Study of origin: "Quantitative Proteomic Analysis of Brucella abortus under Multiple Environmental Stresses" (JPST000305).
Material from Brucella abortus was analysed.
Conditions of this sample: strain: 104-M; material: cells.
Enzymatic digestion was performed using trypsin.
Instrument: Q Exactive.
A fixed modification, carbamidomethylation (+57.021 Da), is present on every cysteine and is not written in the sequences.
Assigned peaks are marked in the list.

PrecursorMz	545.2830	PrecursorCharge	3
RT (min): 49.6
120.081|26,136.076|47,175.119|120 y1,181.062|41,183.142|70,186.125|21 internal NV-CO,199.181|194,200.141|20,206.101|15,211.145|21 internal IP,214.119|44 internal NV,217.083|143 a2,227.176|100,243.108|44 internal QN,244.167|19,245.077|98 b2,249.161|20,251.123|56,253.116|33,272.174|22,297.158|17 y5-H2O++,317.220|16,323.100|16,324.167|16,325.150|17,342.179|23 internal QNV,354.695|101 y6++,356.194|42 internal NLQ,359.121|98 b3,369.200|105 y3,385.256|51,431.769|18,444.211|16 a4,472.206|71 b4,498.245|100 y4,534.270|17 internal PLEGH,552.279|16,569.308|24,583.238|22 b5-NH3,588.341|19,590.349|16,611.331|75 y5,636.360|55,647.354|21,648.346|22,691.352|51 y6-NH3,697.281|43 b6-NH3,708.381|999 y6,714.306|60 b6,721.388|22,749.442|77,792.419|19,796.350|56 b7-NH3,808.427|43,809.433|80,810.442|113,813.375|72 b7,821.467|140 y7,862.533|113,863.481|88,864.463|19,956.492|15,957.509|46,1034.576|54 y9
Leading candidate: DENLQNVIPLEGHR
Posterior probability: 99%
Could also be: nothing close
Error: +3.2 ppm
Share of listed intensity explained: 62%
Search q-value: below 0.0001
Protein match: Aminotransferase (BruAb1_1276, Q57CM1)
Location: 393-406
Protein's organism: Brucella abortus
Stretches of unproven order: D1-E2, G12-H13